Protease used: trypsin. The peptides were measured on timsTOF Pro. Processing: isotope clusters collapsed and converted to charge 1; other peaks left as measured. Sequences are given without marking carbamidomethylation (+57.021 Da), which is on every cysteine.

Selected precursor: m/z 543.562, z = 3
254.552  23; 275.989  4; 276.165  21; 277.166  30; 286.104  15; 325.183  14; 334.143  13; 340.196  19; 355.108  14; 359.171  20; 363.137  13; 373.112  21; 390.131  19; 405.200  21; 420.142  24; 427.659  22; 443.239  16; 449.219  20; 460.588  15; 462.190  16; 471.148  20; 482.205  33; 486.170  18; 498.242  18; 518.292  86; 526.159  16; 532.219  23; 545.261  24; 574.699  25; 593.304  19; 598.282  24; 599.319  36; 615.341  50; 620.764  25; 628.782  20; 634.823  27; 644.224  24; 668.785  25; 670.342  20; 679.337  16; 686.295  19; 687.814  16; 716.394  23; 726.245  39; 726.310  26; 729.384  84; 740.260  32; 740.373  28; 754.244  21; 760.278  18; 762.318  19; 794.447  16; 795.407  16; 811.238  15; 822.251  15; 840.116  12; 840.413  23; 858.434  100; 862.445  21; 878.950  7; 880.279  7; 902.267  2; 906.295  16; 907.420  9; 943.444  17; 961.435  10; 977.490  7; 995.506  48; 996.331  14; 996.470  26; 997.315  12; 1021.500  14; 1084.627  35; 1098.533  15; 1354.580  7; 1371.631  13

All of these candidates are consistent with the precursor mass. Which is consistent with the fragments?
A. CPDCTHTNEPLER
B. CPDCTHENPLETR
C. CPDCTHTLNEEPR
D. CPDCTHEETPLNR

CPDCTHENPLETR, choice B. How many b and y ions does each candidate match? 6 for A, 10 for B, 6 for C and 7 for D.

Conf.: high, 99%
Fragment annotation:
276.17	y2 +TR
405.20	y3 +E
518.29	y4 +L
615.34	y5 +P
729.38	y6 +N
858.43	y7 +E
995.51	y8 +H
498.24	y8²⁺
628.78	y10²⁺ +CT
686.30	y11²⁺ +D
373.11	b3 +CPD
840.41	y7-H2O
977.49	y8-H2O
1354.58	y11-NH3
726.31	y12-NH3²⁺
355.11	b3-H2O
996.33	b8-H2O
997.32	b8-NH3
325.18	internal-NPL
740.26	internal-PDCTHE